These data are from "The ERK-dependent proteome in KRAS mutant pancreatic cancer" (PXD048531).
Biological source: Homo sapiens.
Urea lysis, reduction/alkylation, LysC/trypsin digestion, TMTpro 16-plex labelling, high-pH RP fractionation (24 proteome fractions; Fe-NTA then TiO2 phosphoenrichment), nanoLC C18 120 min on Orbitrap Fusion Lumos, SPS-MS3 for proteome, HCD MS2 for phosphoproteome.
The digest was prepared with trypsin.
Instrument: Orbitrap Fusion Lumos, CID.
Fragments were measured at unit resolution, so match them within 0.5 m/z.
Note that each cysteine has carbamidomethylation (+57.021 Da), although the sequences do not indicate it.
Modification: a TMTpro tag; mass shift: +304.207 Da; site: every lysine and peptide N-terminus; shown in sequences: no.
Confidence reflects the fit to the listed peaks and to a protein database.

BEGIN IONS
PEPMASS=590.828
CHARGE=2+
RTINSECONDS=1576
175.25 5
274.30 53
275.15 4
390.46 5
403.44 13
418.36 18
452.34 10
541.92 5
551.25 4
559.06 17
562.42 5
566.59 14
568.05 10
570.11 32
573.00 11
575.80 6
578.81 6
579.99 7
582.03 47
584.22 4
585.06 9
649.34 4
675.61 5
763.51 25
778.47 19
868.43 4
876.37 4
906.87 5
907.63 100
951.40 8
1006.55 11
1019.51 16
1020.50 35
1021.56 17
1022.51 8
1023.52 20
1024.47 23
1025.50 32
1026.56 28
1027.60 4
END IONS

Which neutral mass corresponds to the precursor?
With 1.00728 as the proton mass, (m/z − 1.00728) × 2 = 1179.641 Da.

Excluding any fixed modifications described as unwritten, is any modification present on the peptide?
No reportable modification.

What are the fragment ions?
y1 at 175.25 | y2 at 274.30 | a1 at 390.46 | y3 at 403.44 | b1 at 418.36 | b3 at 562.42 | parent-H2O(2+) at 582.03 | b4 at 649.34 | y7 at 763.51 | b5 at 778.47 | b6 at 907.63 | b7 at 1006.55

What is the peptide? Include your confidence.
LGSSEEVR [99%]

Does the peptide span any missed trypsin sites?
The peptide contains none.